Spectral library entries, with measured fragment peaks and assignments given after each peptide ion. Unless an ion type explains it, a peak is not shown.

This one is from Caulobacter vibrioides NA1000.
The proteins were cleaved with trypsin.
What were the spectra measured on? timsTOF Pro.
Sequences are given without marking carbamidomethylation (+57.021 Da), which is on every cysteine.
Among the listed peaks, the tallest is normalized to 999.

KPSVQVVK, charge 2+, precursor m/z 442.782
209.131	22	b2-NH3
226.154	19	b2
246.180	46	y2
266.148	18	internal-PSV-H2O
284.158	33	internal-PSV
315.165	76	internal-SVQ
327.201	26	internal-VQV
345.251	37	y3
395.227	11	b4-NH3
412.217	332	internal-PSVQ
412.252	35	b4
414.233	82	internal-SVQV
426.270	10	internal-VQVV
433.779	14	parent-H2O²⁺
456.282	62	y4-NH3
473.309	94	y4
511.287	367	internal-PSVQV
522.305	36	b5-H2O
523.288	105	b5-NH3
540.313	195	b5
572.381	88	y5
611.385	34	a6
622.357	95	b6-NH3
639.382	237	b6
659.408	313	y6
721.421	34	b7-NH3
738.450	133	b7
756.461	999	y7
884.556	238	parent
Confidence: 99%

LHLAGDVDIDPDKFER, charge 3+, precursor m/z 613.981
251.148	258	b2
272.123	27	internal-GDV
322.189	20	internal-HLA
328.115	37	internal-DPD
343.162	21	internal-AGDV
346.223	27	b3-H2O
364.233	183	b3
387.151	54	internal-GDVD
411.215	25	b8²⁺
435.268	39	b4
451.223	79	y3
488.250	16	internal-PDKF
492.292	48	b5
567.779	23	y9²⁺
579.325	262	y4
589.313	23	b6-H2O
607.317	124	b6
694.352	193	y5
703.327	85	y12²⁺
706.394	24	b7
774.381	47	y6-NH3
786.376	29	y14-H2O²⁺
791.404	999	y6
803.411	26	b8-H2O
821.414	306	b8
863.931	23	y15²⁺
864.427	35	y15²⁺ 13C
906.431	459	y7
1019.513	299	y8
1031.516	17	b10-H2O
1049.525	35	b10
1134.548	85	y9
1233.594	84	y10
1405.654	183	y12
1476.692	293	y13
1589.786	455	y14
1726.842	434	y15
1839.930	449	parent
Confidence: 99%

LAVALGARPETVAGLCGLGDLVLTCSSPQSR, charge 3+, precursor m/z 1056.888
274.119	94	internal-LC
468.323	249	b5
469.251	126	y4-H2O
470.243	100	y4-NH3
487.260	513	y4
540.320	96	b11²⁺
574.297	873	y5
645.375	120	b14-NH3²⁺
653.874	401	b14²⁺
661.325	522	y6
752.476	490	b8
790.424	84	b16²⁺
818.948	82	b17²⁺
819.451	108	b17²⁺ 13C
821.358	542	y7
895.491	114	b19-NH3²⁺
922.405	724	y8
978.557	122	b10
1035.479	999	y9
1036.501	263	y20-H2O²⁺
1051.207	251	parent-NH3³⁺
1067.608	136	b22²⁺
1134.563	170	y10
1247.630	229	y11
1419.691	197	y13
1922.008	889	b20
2035.099	808	b21
2247.264	371	b23
2348.301	297	b24
2701.316	261	y26
Confidence: 99%